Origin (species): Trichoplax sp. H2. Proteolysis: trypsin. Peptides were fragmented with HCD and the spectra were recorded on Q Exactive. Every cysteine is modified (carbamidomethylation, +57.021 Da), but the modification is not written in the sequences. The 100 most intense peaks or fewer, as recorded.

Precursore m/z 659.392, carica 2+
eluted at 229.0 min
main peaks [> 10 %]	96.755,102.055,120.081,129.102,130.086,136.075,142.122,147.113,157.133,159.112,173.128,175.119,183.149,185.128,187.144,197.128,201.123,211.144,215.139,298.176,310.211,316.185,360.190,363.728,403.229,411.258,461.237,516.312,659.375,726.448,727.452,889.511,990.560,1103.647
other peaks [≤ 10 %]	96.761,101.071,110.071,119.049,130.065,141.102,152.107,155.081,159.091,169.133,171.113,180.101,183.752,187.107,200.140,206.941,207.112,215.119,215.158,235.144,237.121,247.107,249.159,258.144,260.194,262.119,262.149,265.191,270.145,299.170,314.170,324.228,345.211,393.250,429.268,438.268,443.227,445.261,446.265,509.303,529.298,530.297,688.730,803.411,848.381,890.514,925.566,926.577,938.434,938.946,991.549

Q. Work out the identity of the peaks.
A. y1 +K 147.113, y4 +NAA 403.229, y5 +I 516.312, y7 +PI 726.448, y7 2+ 363.728, y8 +Y 889.511, y8 2+ 445.261, y9 +T 990.560, y10 +L 1103.647, b2 +IT 215.139, b4 +LT 429.268, y1-H2O 129.102, y1-NH3 130.086, y2-H2O 200.140, y2-NH3 201.123, b2-H2O 197.128, b3-H2O 310.211, b4-H2O 411.258, a2 187.144, int PI-CO 183.149, int PI 211.144, int TLT-H2O 298.176, int INA 299.170, int TLT 316.185, int PII 324.228, int PIIN 438.268, int PIINA 509.303, imm. Y 136.075, y7 isotope 727.452, y8 isotope 890.514

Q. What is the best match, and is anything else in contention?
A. ITLTYPIINAAK
Confidence: 99%

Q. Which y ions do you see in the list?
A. y1, y4, y5, y7, y8, y9 and y10.

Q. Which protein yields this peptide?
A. 6-phosphogluconolactonase (TRIADDRAFT_23609, B3RVC2, Trichoplax adhaerens), residues 175 to 186.

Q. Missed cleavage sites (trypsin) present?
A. No, none.

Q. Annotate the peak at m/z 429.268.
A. The ion observed at m/z 429.268 is b4. It represents the first 4 residues (ITLT), charge 1+.